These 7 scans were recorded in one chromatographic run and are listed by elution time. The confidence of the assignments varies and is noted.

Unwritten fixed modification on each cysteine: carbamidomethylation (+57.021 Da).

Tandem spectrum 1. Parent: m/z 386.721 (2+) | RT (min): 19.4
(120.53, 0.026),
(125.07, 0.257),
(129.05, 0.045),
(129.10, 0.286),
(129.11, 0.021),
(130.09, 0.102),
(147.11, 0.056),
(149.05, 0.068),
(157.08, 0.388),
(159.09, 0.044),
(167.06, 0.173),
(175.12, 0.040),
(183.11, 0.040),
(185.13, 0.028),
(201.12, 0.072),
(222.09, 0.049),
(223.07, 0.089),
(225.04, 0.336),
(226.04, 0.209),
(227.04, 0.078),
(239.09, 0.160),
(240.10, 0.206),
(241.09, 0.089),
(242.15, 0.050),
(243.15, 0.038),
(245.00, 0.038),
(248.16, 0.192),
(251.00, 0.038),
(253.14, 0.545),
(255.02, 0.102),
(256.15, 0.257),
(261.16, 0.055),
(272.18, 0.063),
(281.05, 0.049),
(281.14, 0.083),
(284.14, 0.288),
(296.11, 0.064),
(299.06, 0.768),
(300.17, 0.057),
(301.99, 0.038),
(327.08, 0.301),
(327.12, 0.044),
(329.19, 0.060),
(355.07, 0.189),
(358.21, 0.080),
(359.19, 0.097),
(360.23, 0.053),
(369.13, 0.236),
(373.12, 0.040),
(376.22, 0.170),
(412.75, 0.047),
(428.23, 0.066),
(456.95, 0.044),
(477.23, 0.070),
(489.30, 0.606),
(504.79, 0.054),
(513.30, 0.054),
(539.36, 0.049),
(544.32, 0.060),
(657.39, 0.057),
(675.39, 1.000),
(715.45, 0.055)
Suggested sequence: PWIQTK
Probability: 0.99
Chemical formula: C37H57N9O9; Bond coverage: 5 of 5; Observed mass: 771.427 Da
Peak assignments:
147.11 y1
248.16 y2
376.22 y3
489.30 y4
675.39 y5
284.14 b2
129.10 y1-H2O
130.09 y1-NH3
358.21 y3-H2O
359.19 y3-NH3
329.19 y5-H2O²⁺
256.15 a2
428.23 int WIQ
159.09 W immonium

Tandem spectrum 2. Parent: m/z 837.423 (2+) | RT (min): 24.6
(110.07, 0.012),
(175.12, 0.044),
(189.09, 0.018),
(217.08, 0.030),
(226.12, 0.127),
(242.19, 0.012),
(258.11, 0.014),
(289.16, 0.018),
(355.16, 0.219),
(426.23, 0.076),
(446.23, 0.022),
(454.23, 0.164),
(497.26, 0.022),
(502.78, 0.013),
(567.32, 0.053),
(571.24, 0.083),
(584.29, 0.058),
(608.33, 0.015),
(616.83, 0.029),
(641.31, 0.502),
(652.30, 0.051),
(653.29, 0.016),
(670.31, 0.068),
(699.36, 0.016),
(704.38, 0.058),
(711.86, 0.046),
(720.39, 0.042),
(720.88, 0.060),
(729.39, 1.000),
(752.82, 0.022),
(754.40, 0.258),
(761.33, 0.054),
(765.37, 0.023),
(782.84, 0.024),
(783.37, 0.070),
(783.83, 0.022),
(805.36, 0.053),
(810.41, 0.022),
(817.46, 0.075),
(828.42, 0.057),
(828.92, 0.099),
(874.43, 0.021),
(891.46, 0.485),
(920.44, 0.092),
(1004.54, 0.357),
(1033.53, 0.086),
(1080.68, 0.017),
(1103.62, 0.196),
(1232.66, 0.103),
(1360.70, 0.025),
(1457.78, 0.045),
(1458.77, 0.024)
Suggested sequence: SEPQEVLHIGSAHNR
Probability: 0.99
Chemical formula: C70H112N24O24; Bond coverage: 13 of 14; Observed mass: 1672.831 Da
Peak assignments:
175.12 y1
289.16 y2
426.23 y3
497.26 y4
584.29 y5
641.31 y6
754.40 y7
891.46 y8
446.23 y8²⁺
1004.54 y9
502.78 y9²⁺
1103.62 y10
1232.66 y11
616.83 y11²⁺
1360.70 y12
1457.78 y13
729.39 y13²⁺
217.08 b2
571.24 b5
670.31 b6
920.44 b8
1033.53 b9
874.43 y8-NH3
720.39 y13-H2O²⁺
720.88 y13-NH3²⁺
652.30 b6-H2O
765.37 b7-H2O
189.09 a2
828.42 precursor-H2O²⁺
828.92 precursor-NH3²⁺
226.12 int PQ
258.11 int QE
355.16 int EPQ
454.23 int PQEV
567.32 int PQEVL
704.38 int PQEVLH
110.07 H immonium

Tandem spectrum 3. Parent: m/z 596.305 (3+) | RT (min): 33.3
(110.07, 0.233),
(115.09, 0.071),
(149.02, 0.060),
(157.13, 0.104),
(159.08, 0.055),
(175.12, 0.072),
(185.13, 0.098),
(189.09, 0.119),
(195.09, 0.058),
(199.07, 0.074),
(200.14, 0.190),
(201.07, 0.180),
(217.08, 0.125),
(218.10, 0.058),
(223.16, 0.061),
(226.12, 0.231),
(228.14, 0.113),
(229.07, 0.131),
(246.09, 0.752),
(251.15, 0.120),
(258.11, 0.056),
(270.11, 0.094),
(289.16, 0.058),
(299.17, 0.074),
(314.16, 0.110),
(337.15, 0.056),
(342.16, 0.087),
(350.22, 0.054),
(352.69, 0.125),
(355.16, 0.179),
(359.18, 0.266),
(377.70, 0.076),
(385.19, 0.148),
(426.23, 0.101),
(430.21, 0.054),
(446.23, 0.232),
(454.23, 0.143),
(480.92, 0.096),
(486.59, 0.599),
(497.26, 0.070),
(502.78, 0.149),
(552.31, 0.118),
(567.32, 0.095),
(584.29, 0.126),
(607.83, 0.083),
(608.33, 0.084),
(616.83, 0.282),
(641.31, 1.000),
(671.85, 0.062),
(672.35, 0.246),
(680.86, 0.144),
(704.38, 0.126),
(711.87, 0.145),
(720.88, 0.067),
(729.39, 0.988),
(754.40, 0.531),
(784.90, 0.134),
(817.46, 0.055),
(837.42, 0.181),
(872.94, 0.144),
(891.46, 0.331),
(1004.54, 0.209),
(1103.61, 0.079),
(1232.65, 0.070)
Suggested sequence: [+42.0106]-ASEPQEVLHIGSAHNR
Probability: 0.90
Chemical formula: C75H119N25O26; Bond coverage: 14 of 15; Observed mass: 1785.893 Da
Peak assignments:
175.12 y1
289.16 y2
426.23 y3
497.26 y4
584.29 y5
641.31 y6
754.40 y7
377.70 y7²⁺
891.46 y8
446.23 y8²⁺
1004.54 y9
502.78 y9²⁺
1103.61 y10
552.31 y10²⁺
1232.65 y11
616.83 y11²⁺
680.86 y12²⁺
729.39 y13²⁺
486.59 y13³⁺
837.42 y15²⁺
607.83 y11-H2O²⁺
671.85 y12-H2O²⁺
672.35 y12-NH3²⁺
720.88 y13-NH3²⁺
784.90 y14-H2O²⁺
159.08 int SA
189.09 int SE-CO
199.07 int SE-H2O
217.08 int SE
223.16 int LH-CO
226.12 int PQ
251.15 int LH
258.11 int QE
337.15 int EPQ-H2O
350.22 int VLH
355.16 int EPQ
454.23 int PQEV
567.32 int PQEVL
704.38 int PQEVLH
110.07 H immonium
608.33 y11-H2O²⁺ 13C

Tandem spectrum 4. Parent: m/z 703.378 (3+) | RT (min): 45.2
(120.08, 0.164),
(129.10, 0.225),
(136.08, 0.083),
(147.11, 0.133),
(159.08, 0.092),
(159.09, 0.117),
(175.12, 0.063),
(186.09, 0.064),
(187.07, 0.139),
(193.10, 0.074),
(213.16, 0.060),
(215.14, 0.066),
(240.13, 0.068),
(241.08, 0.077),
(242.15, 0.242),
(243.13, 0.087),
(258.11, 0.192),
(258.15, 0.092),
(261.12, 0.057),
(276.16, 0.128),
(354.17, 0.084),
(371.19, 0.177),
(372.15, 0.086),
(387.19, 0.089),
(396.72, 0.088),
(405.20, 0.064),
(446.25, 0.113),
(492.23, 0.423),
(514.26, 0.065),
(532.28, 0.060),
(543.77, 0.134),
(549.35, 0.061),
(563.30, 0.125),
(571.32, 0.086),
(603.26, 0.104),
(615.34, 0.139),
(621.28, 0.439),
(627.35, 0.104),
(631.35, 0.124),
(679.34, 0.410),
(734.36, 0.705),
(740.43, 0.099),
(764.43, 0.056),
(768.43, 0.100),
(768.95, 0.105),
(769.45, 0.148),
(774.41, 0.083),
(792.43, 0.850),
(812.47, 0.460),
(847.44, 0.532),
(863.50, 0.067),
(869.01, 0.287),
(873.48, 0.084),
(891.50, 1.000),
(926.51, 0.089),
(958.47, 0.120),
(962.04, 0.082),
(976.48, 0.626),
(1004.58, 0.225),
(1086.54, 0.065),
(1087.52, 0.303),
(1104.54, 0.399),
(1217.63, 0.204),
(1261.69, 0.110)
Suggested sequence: KQSTSFLVLQEILESEEK
Probability: 0.99
Chemical formula: C93H154N22O33; Bond coverage: 13 of 17; Observed mass: 2107.112 Da
Peak assignments:
147.11 y1
276.16 y2
405.20 y3
492.23 y4
621.28 y5
734.36 y6
847.44 y7
976.48 y8
1104.54 y9
1217.63 y10
532.28 b5
679.34 b6
792.43 b7
396.72 b7²⁺
891.50 b8
446.25 b8²⁺
1004.58 b9
1261.69 b11
631.35 b11²⁺
129.10 y1-H2O
258.15 y2-H2O
387.19 y3-H2O
603.26 y5-H2O
958.47 y8-H2O
1086.54 y9-H2O
1087.52 y9-NH3
543.77 y9-H2O²⁺
240.13 b2-NH3
774.41 b7-H2O
873.48 b8-H2O
863.50 a8
213.16 int LV
215.14 int EI-CO
242.15 int LQ
243.13 int EI
258.11 int QE
371.19 int LQE
120.08 F immonium

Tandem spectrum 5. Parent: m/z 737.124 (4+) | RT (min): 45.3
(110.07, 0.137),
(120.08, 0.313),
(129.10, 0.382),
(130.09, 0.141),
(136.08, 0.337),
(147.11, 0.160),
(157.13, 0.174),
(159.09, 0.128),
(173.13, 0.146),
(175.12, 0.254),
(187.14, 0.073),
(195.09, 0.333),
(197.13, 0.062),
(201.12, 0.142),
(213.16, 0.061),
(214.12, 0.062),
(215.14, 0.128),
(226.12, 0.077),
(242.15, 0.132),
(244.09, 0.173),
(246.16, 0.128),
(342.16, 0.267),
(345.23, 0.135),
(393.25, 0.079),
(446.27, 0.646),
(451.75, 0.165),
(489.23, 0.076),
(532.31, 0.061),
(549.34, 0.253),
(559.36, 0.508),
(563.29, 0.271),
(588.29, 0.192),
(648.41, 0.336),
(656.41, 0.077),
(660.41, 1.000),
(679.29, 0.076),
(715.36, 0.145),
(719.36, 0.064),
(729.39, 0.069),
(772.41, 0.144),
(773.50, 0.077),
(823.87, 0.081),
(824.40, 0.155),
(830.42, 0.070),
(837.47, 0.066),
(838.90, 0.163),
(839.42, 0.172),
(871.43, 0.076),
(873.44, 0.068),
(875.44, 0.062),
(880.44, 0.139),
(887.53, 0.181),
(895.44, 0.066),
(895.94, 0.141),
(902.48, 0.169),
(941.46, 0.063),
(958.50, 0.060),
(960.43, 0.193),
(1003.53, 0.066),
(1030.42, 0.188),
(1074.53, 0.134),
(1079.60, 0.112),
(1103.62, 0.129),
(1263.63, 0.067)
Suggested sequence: TSNMTHLEAQNRIKGCTDNLTLTVAR via the M+1 peak
Probability: 0.30
Lower-ranked matches: TSN[+0.9840]MTHLEAQNRIKGCTDNLTLTVAR, probability 0.25; TSNMTHLEAQN[+0.9840]RIKGCTDNLTLTVAR, probability 0.20; TSNMTHLEAQ[+0.9840]NRIKGCTDNLTLTVAR, probability 0.10
Observed mass: 2944.467 Da (M+1 peak)
Peak assignments, taking the likeliest candidate:
175.12 y1
246.16 y2
345.23 y3
446.27 y4
559.36 y5
660.41 y6
773.50 y7
887.53 y8
1103.62 y10
1263.63 y11
772.41 y14-H2O²⁺
110.07 H immonium

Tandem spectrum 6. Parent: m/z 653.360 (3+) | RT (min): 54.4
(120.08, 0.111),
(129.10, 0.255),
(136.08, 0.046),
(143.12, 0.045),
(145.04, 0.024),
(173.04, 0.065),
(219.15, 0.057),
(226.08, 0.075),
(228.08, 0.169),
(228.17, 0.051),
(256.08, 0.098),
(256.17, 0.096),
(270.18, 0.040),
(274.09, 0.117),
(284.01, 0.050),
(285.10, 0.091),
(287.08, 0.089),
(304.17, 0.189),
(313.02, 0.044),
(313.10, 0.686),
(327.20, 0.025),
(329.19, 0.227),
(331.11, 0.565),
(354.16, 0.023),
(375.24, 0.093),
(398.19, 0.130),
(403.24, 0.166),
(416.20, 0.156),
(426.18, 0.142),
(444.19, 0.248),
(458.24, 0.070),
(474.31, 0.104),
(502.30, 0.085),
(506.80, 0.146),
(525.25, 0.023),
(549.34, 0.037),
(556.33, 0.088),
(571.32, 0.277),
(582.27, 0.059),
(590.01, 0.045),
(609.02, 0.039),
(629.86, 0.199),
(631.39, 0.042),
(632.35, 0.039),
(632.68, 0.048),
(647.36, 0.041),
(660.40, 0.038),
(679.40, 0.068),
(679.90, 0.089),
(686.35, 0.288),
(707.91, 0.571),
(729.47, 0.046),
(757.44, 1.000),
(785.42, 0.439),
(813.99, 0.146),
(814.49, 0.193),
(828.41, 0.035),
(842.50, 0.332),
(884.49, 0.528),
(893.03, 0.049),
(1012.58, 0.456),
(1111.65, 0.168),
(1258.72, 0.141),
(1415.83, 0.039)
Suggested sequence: [+43.0058]-TDQGRVFVKVNPKAEAR
Probability: 0.90
Chemical formula: C84H140N28O26; Bond coverage: 7 of 16; Observed mass: 1957.058 Da
Peak assignments:
785.42 y7
884.49 y8
1012.58 y9
506.80 y9²⁺
1111.65 y10
556.33 y10²⁺
1258.72 y11
629.86 y11²⁺
679.40 y12²⁺
757.44 y13²⁺
120.08 F immonium
679.90 y12²⁺ 13C

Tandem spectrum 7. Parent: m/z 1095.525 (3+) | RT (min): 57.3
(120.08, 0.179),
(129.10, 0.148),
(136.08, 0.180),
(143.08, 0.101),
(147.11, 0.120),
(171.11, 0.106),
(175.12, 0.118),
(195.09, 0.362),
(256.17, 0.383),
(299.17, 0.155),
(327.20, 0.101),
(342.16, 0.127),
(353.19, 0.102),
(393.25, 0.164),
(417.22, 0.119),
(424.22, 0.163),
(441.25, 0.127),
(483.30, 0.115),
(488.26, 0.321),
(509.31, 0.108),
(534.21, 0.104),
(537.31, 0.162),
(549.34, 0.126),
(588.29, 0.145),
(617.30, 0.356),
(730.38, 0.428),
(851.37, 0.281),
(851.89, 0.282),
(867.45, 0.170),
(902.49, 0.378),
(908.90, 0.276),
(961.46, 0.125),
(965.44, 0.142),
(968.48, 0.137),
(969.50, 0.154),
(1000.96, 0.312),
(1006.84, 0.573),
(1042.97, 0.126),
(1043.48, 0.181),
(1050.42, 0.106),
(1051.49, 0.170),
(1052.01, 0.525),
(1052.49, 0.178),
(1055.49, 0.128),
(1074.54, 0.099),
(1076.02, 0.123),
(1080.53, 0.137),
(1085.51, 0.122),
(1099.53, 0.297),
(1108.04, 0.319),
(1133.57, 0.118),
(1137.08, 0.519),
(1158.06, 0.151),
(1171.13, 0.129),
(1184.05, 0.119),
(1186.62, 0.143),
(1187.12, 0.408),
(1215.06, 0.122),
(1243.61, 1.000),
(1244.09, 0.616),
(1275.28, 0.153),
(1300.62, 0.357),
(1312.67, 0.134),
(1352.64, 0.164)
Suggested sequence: [+43.0058]-ALANLCIGDVITAIDGENTSNMTHLEAQNR
Probability: 0.99
Chemical formula: C134H222N42O50S2; Bond coverage: 17 of 29; Observed mass: 3283.553 Da
Peak assignments:
175.12 y1
417.22 y3
488.26 y4
617.30 y5
730.38 y6
867.45 y7
968.48 y8
1099.53 y9
1300.62 y11
851.37 y15²⁺
908.90 y16²⁺
965.44 y17²⁺
1000.96 y18²⁺
1051.49 y19²⁺
1108.04 y20²⁺
1215.06 y22²⁺
299.17 b3
1042.97 y19-NH3²⁺
1043.48 y19-NH3²⁺ 13C

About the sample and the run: The sample was sourced from Homo sapiens. Fragmentation | HCD.